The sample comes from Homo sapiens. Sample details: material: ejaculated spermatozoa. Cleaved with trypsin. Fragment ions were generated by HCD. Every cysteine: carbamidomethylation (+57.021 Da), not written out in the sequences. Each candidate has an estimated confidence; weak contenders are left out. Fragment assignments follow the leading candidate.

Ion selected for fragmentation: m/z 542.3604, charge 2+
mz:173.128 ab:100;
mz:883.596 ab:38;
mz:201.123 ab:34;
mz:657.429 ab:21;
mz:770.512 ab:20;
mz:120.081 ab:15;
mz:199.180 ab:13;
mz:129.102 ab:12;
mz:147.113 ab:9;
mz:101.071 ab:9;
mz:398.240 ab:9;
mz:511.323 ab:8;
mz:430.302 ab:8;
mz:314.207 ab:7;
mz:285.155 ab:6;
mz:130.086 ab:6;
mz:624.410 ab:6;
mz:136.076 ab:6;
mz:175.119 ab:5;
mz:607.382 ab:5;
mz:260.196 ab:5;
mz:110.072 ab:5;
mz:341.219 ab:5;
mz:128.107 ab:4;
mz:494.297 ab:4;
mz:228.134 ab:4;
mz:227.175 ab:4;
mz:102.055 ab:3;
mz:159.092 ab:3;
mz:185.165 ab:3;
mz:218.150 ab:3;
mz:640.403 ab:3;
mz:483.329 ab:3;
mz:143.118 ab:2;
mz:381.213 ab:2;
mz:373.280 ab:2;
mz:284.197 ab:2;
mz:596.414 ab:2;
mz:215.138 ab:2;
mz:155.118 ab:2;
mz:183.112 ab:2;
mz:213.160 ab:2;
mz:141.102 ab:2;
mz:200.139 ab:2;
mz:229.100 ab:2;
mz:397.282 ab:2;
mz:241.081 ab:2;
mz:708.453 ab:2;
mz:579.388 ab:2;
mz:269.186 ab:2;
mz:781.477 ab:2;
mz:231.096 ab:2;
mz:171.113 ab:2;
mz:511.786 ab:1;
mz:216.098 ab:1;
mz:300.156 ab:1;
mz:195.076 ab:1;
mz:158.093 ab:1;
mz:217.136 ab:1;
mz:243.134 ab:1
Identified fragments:
y(1)-H2O+: 129.102
y(1)-NH3+: 130.086
int(LG-CO): 143.118
y(1)+: 147.113
int(LG): 171.113
a(2)+: 173.128
b(2)-H2O+: 183.112
int(VL-CO): 185.165
int(LI-CO): 199.180
int(IN-CO): 200.139
b(2)+: 201.123
int(VL): 213.160
int(LI): 227.175
int(IN): 228.134
y(2)+: 260.196
int(LGL): 284.197
int(NLG): 285.155
b(3)+: 314.207
int(LIN): 341.219
y(3)+: 373.280
int(LGLI): 397.282
int(INLG): 398.240
y(4)+: 430.302
y(6)-NH3+: 640.403
y(6)+: 657.429
y(7)+: 770.512
y(8)+: 883.596
ID: TVLINLGLIK 99%
Mods: none
Error: -0.1 ppm
Matched intensity: 74%
From protein: Dynein axonemal intermediate chain 3 (DNAI3, Q8IWG1)
Location: 871-880